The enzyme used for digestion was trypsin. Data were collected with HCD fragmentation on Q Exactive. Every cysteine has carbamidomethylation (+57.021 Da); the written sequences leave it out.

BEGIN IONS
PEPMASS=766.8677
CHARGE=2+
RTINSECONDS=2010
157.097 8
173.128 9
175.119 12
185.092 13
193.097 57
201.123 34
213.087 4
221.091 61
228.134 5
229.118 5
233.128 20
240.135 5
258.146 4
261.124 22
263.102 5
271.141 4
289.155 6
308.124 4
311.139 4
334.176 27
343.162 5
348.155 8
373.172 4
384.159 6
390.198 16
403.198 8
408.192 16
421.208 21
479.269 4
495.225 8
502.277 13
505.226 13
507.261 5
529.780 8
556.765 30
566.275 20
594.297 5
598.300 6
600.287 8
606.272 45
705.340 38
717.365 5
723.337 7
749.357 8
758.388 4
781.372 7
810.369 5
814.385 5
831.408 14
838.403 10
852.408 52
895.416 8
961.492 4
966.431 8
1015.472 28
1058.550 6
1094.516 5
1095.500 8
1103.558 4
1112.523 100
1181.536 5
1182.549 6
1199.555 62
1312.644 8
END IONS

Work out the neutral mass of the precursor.
1531.721 Da, from (m/z − 1.00728) × 2.

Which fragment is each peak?
- y9, 1112.52
- y10, 1199.56
- b2, 221.09
- a2, 193.10
- y7, 852.41
- y5, 606.27
- y6, 705.34
- int. IS, 201.12
- y9++, 556.77
- y8, 1015.47
- b3, 334.18
- int. PY, 261.12
- b4, 421.21
- int. PY-CO, 233.13
- int. PYF, 408.19
- y3, 390.20
- y4, 505.23
- int. SP, 185.09
- int. IS-CO, 173.13
- int. SPY, 348.16
- y9-NH3, 1095.50
- y11, 1312.64
- int. SPYF, 495.23
- y10++, 600.29
- int. SP-CO, 157.10
- b4-H2O, 403.20
- int. PYFVTD, 723.34
- y10-H2O 13C, 1182.55
- y9-H2O, 1094.52
- y10-H2O, 1181.54
- int. PYFV, 507.26
- y3-NH3, 373.17
- y2-H2O, 258.15
- int. YF, 311.14

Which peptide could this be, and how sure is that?
GYISPYFVTDNEK
Assignment confidence: 0.99
Could also be: none

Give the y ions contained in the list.
y3, y4, y5, y6, y7, y8, y9, y10 and y11.

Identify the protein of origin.
RuBisCO large subunit-binding protein subunit beta, chloroplastic-like (LOC104240245, A0A1U7XUK7, Nicotiana sylvestris), residues 257 to 269; it is shared, with other genes numbering 1.

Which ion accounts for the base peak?
m/z: 1112.523 | Ion: y9 | Description: the last 9 residues (PYFVTDNEK), charge 1+

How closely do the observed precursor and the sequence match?
The calculated m/z is 766.8670, so the error is +0.9 ppm.